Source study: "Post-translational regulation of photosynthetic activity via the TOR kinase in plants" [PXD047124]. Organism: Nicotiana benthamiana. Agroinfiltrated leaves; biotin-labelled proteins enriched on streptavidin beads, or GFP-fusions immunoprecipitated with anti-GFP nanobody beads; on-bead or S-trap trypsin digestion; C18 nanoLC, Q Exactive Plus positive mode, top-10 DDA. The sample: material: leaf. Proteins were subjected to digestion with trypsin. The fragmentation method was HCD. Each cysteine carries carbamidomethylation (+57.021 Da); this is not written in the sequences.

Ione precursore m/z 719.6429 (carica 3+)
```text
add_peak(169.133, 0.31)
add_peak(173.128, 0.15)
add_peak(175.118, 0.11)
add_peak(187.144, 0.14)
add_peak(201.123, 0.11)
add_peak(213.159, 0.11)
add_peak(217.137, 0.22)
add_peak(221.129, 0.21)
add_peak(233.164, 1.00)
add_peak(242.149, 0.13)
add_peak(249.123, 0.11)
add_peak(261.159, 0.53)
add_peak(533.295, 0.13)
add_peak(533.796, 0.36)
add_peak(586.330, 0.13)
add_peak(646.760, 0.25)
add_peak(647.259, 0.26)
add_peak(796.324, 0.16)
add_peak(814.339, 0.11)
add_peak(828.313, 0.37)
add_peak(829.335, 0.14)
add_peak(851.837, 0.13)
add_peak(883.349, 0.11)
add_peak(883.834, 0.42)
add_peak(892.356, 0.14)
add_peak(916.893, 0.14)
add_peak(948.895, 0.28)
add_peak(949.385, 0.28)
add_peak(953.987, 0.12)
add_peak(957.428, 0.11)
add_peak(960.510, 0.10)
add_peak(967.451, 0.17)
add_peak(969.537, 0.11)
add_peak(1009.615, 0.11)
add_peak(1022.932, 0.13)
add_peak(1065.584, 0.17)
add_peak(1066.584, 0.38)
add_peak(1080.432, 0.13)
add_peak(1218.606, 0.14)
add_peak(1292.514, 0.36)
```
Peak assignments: [(814.339, "y6"), (1080.432, "y8 +HE"), (1292.514, "y10 +PD"), (646.760, "y10++"), (828.313, "y13++ +TM[Oxidation]D"), (892.356, "y14++ +Q"), (948.895, "y15++ +I"), (261.159, "b2 +LF"), (796.324, "y6-H2O"), (883.349, "y14-H2O++"), (883.834, "y14-NH3++"), (916.893, "y15-CH4SO++"), (586.330, "b5-NH3"), (233.164, "a2"), (242.149, "internal-IQ"), (647.259, "y10++ isotope")]
Peptide candidates: {"LFIQTM[Oxidation]DPDHEDRFDFD": "high"}
Mods: oxidation on M6; Molecular formula: C95H133N23O33S; Theoretical neutral mass: 2155.9157 Da; Precursor mass error: -4.1 ppm; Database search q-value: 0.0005; Measured neutral mass: 2155.907 Da; Order taken from the database: L1-F2, T5-D7, P8-D9, H10-E11, D12-D17